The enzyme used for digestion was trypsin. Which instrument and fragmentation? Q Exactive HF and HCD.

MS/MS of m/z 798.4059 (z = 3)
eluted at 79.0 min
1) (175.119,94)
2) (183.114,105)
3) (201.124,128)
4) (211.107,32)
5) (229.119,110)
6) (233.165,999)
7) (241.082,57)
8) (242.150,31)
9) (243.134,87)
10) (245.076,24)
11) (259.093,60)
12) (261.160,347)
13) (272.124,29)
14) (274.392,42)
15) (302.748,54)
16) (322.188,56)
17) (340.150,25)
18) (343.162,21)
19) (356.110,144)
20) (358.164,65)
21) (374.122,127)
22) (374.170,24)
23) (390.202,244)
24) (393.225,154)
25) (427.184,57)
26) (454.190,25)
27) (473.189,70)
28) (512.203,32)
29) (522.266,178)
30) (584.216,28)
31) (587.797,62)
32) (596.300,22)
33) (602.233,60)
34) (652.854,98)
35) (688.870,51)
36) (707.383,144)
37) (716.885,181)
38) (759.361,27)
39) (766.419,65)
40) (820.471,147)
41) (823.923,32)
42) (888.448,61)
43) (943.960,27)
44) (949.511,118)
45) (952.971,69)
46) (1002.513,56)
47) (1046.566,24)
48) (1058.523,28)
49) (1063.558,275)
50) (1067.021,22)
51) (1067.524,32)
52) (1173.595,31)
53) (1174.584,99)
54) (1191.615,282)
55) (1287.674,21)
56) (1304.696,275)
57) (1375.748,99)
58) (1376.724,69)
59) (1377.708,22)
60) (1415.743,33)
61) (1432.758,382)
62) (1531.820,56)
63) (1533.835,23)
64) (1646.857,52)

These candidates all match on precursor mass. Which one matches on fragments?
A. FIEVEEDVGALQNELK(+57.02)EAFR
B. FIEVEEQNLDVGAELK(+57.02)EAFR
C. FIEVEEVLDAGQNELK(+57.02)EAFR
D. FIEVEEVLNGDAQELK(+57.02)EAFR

A. For the b and y ions, the match counts are 25 for A, 15 for B, 18 for C and 15 for D.

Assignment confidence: fairly confident
Matched peaks:
175.12	y1
322.19	y2
393.23	y3
522.27	y4
707.38	y5
820.47	y6
949.51	y7
1063.56	y8
1191.62	y9
596.30	y9²⁺
1304.70	y10
652.85	y10²⁺
1375.75	y11
1432.76	y12
716.89	y12²⁺
1531.82	y13
766.42	y13²⁺
1646.86	y14
823.92	y14²⁺
888.45	y15²⁺
952.97	y16²⁺
1002.51	y17²⁺
1067.02	y18²⁺
261.16	b2
390.20	b3
1173.60	y9-H2O
1174.58	y9-NH3
587.80	y9-NH3²⁺
1287.67	y10-NH3
1415.74	y12-NH3
943.96	y16-H2O²⁺
1058.52	y18-NH3²⁺
233.17	a2
201.12	int. EV-CO
211.11	int. EV-H2O
229.12	int. EV
241.08	int. EE-H2O
242.15	int. LQ
243.13	int. IE
245.08	int. ED
259.09	int. EE
272.12	int. DVG
340.15	int. EVE-H2O
343.16	int. DVGA
356.11	int. EED-H2O
358.16	int. EVE
374.12	int. EED
473.19	int. VEED
1067.52	y18²⁺ iso1